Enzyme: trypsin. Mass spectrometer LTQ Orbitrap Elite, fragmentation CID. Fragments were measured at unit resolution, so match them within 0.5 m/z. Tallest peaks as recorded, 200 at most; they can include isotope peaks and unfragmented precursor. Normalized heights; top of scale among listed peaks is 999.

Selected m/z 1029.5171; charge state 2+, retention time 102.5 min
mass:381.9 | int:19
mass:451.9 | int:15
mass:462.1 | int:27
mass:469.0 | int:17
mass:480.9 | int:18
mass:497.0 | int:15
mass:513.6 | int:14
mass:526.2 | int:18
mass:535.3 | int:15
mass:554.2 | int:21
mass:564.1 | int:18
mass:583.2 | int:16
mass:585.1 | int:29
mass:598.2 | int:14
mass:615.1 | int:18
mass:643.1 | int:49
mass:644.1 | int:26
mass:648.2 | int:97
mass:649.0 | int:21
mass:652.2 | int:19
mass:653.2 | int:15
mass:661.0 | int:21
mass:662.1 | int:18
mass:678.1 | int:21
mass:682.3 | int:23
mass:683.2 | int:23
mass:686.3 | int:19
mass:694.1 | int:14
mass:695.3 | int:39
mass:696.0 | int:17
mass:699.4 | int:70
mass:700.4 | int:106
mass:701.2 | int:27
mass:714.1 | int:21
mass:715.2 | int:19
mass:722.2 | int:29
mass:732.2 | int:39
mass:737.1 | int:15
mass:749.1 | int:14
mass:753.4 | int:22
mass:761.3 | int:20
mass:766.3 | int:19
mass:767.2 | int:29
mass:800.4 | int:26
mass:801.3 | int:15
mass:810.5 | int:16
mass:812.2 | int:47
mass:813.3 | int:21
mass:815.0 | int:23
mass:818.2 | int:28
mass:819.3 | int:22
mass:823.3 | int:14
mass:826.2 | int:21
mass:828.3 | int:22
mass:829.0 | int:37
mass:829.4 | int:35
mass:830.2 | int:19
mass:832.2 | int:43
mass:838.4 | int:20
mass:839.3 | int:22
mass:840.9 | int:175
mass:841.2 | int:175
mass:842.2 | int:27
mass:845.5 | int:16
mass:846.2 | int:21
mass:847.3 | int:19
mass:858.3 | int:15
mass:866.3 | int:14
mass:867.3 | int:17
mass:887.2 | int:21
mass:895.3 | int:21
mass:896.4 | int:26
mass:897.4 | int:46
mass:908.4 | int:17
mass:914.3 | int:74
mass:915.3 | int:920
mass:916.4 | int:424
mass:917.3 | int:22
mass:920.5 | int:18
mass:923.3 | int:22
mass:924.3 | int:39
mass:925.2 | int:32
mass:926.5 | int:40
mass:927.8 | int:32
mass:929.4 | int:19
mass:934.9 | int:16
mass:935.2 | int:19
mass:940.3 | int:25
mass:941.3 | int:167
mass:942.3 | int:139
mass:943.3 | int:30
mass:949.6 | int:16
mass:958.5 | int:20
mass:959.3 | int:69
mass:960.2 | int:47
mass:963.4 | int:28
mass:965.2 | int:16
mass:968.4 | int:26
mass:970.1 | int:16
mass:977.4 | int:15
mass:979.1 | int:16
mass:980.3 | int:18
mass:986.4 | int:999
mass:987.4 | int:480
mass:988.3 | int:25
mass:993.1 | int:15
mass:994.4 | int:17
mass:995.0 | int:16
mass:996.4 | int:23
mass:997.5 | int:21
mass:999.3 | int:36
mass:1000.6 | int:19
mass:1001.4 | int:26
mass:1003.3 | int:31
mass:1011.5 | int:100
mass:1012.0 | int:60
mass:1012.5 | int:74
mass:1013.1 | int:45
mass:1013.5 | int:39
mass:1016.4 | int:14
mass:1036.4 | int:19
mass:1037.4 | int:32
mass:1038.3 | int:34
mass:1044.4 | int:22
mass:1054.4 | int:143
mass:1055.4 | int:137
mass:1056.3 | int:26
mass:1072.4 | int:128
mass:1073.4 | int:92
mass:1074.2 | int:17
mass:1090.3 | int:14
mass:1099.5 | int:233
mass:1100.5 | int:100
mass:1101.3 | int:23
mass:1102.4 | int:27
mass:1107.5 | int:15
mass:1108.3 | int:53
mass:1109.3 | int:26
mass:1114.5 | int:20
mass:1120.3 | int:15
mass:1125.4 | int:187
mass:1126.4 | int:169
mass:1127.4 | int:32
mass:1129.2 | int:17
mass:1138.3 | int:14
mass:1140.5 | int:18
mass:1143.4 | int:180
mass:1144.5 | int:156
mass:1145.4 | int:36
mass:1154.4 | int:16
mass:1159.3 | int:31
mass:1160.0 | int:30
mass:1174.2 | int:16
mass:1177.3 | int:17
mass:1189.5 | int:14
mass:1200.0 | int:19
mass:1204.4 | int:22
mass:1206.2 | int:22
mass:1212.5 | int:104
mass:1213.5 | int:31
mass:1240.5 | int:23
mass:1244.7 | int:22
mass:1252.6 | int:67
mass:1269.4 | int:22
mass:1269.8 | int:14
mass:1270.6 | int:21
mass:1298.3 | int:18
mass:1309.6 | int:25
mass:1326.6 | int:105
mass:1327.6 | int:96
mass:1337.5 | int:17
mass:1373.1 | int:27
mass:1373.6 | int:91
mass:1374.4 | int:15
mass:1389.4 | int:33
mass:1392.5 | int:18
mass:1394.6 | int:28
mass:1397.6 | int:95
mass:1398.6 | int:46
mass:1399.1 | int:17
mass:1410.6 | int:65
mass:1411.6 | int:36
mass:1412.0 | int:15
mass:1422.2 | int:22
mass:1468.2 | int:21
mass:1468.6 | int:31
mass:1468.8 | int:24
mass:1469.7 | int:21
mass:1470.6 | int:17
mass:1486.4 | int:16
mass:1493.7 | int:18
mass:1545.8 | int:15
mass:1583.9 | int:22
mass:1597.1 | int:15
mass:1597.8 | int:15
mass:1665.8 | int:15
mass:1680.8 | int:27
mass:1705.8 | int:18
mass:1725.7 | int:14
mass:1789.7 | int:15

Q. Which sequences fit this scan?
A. ETFPDAANLIAPGIWEGTR [near certain]

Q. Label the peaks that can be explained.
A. y9 at 986.4; y8 at 915.3; y9 M+1 at 987.4; y8 M+1 at 916.4; y10 at 1099.5; b11-H2O at 1125.4; b11 at 1143.4; y16++ at 840.9; b9-H2O at 941.3; b11 M+1 at 1144.5; b10-H2O at 1054.4; b10 at 1072.4; y12 at 1326.6; y11 at 1212.5; y10 M+1 at 1100.5; y5 at 648.2; y12 M+1 at 1327.6; y13 at 1397.6; b10 M+1 at 1073.4; b9 at 959.3; b14 at 1410.6; b6-H2O at 643.1; b9 M+1 at 960.2; y13 M+1 at 1398.6; y8-H2O at 897.4; b7 at 732.2; b14 M+1 at 1411.6; y11 M+1 at 1213.5; y16 at 1680.8; y4 at 462.1; y9-H2O at 968.4; b6-H2O M+1 at 644.1; y7-H2O at 800.4; y12-NH3 at 1309.6; b12 at 1240.5; b8-H2O at 828.3; a10 at 1044.4; b7-H2O at 714.1; b8 at 846.2; y5 M+1 at 649.0; y6 at 761.3

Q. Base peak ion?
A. Peak m/z 986.4 -> y9: the last 9 residues (APGIWEGTR), charge 1+.